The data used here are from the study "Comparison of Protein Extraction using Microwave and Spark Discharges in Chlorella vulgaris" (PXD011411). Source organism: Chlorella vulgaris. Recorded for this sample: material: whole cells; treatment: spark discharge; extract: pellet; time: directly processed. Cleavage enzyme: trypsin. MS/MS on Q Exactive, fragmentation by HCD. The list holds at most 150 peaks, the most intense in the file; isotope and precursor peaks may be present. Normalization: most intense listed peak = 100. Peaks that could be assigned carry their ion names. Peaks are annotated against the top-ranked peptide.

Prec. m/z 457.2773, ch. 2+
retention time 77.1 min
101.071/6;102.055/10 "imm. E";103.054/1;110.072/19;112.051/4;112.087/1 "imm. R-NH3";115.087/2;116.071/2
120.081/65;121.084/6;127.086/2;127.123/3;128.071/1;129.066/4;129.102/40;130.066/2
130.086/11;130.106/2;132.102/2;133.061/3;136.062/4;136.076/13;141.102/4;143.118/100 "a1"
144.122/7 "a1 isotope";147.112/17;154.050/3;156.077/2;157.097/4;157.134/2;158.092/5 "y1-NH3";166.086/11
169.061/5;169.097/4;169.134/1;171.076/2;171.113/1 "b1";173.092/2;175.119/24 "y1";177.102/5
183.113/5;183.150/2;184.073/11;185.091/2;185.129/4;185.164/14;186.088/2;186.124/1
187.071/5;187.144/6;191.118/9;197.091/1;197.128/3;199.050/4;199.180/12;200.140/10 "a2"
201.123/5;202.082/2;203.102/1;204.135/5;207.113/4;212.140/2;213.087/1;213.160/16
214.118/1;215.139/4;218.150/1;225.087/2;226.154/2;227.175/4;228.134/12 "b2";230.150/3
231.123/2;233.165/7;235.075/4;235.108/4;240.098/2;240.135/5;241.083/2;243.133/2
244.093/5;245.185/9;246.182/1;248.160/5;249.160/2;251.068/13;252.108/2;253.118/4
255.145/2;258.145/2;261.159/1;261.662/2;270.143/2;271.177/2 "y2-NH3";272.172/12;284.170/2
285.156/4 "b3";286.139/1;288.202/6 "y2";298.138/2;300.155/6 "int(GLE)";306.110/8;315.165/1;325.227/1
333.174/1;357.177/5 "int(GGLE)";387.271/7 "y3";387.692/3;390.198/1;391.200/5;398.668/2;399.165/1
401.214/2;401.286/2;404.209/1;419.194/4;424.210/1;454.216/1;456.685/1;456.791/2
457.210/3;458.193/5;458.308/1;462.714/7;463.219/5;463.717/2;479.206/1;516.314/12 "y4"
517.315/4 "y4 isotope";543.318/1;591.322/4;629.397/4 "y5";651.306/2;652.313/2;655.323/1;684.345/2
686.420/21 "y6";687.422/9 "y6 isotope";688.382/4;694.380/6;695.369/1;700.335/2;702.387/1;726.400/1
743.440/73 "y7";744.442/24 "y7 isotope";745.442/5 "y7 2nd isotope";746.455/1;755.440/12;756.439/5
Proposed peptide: (cam)-IGGLEVLR, probability 85%; or other, probability 15%
Modified residues: carbamidomethylation on the N-terminus
Chemical formula: C40H72N12O12
Theoretical neutral mass: 912.5393 Da
Mass error: +0.9 ppm
Intensity explained: 37%
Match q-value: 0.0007
Precursor neutral mass: 912.540 Da